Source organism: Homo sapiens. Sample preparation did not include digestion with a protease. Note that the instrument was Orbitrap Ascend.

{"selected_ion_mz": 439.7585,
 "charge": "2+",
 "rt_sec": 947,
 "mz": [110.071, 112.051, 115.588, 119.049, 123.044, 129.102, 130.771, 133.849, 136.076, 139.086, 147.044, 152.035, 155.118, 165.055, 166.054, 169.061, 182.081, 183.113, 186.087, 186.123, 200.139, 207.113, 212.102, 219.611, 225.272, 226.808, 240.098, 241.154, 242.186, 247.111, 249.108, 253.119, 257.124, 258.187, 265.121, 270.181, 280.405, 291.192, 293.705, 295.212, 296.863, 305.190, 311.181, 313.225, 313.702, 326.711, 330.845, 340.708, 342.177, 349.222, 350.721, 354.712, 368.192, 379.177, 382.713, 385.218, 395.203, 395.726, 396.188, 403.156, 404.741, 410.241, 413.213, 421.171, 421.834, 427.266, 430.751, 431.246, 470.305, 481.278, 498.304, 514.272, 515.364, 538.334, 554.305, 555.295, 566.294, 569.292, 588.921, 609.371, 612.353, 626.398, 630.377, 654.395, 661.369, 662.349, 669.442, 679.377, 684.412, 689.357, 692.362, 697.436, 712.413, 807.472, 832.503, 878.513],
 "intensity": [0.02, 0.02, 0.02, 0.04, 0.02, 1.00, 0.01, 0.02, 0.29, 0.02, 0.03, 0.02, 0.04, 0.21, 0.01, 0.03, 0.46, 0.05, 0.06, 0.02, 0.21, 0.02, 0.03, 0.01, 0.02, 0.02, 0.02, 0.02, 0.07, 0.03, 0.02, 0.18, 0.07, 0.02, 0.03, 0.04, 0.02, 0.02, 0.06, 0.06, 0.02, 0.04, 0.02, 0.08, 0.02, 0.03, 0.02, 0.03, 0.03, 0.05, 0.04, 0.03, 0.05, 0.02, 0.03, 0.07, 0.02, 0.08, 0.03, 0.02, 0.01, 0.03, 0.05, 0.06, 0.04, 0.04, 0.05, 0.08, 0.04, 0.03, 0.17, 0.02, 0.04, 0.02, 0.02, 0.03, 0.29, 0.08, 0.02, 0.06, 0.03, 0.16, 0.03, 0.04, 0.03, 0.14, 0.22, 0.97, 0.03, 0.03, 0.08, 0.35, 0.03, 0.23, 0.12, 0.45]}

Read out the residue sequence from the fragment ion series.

A neutral mass of 877.502 Da follows from the precursor at m/z 439.7585 with charge 2+.

With water plus a proton (19.018) as the starting point, the y ladder from the C-terminus reads:
y1 182.081: +163.063 = Y
y2 253.119: +71.038 = A
y(n) 566.294: +313.175 = an open gap
y(n) 679.377: +113.083 = L/I
y(n) 807.472: +128.095 = K
Subtracting the last y ion from MH+: 71.04 = A

b series from the N-terminal end, starting value H+ (1.007):
b2 200.139: +199.132 = a gap consistent with A + K
b3 313.225: +113.086 = L/I
b(n) 626.398: +313.173 = an open gap
b(n) 697.436: +71.038 = A
Last b -> MH+ - H2O (whole peptide): 163.06 = Y

Partial sequence: AKL(313.173 Da)AY. L stands for leucine or isoleucine, which have the same mass.

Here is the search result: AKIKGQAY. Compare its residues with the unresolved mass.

313.173 Da is KGQ, whose residues add up to 313.175.
Calculated mass 877.502 Da; observed 877.502 Da.

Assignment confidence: near certain
Assigned peaks: {"136.076": "imm Y", "182.081": "y1", "183.113": "b2-NH3", "186.087": "int. GQ", "186.123": "int. KG", "200.139": "b2", "242.186": "int. KI", "253.119": "y2", "257.124": "int. GQA", "295.212": "b3-H2O", "305.190": "b6-NH3++", "313.225": "b3", "313.702": "b6++", "340.708": "b7-NH3++", "349.222": "b7++", "385.218": "int. KGQA", "395.726": "y7-NH3++", "421.171": "y4-NH3", "427.266": "int. IKGQ", "430.751": "parent-H2O++", "431.246": "parent-NH3++", "566.294": "y5", "609.371": "b6-NH3", "626.398": "b6", "662.349": "y6-NH3", "669.442": "a7", "679.377": "y6", "697.436": "b7", "807.472": "y7", "878.513": "parent"}